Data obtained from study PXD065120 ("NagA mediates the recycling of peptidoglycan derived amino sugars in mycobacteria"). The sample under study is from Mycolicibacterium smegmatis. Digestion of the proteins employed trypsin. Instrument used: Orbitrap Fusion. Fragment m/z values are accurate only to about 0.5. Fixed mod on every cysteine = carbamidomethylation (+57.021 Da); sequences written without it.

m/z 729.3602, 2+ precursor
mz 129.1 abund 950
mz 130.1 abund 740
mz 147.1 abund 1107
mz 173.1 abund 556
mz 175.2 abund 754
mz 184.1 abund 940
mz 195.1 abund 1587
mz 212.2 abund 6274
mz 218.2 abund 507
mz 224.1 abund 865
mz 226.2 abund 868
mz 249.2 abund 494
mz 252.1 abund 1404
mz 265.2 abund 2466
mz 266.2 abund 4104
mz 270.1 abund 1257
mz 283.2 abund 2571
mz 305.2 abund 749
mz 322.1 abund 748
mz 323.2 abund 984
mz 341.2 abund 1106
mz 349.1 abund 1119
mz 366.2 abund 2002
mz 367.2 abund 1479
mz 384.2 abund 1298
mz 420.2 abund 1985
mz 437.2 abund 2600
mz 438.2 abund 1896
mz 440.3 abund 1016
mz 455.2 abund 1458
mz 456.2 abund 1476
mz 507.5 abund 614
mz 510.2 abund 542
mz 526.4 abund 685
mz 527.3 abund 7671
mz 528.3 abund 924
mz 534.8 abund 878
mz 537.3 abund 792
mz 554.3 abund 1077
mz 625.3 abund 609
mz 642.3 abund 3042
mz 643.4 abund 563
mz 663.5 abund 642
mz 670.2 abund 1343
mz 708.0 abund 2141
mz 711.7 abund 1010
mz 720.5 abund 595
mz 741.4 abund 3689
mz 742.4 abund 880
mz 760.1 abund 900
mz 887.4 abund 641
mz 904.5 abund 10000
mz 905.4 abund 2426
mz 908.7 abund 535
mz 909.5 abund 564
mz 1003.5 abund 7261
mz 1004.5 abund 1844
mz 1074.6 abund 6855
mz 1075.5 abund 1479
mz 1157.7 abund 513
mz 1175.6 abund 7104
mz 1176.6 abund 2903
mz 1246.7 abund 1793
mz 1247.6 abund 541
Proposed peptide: NPATAVYVDAGHSR
ID confidence: 99%
Chemical formula: C62H96N20O21
Calculated mass: 1456.7059 Da
Error: -0.0 ppm
Bond coverage: 10 of 13
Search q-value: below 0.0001
Annotated peaks: y1 = 175.2; a2 = 184.1; b2-NH3 = 195.1; b2 = 212.2; b3-H2O = 265.2; b3-NH3 = 266.2; b3 = 283.2; b4-H2O = 366.2; b4 = 384.2; b5-H2O = 437.2; b5 = 455.2; y4 = 456.2; y5-NH3 = 510.2; a6 = 526.4; y5 = 527.3; y5 13C = 528.3; b6-NH3 = 537.3; b6 = 554.3; y6-NH3 = 625.3; y6 = 642.3; y6 13C = 643.4; y13-H2O++ = 663.5; prec-H2O++ = 720.5; y7 = 741.4; y7 13C = 742.4; y8-NH3 = 887.4; y8 = 904.5; y8 13C = 905.4; y9 = 1003.5; y9 13C = 1004.5; y10 = 1074.6; y10 13C = 1075.5; y11-H2O = 1157.7; y11 = 1175.6; y11 13C = 1176.6; y12 = 1246.7; y12 13C = 1247.6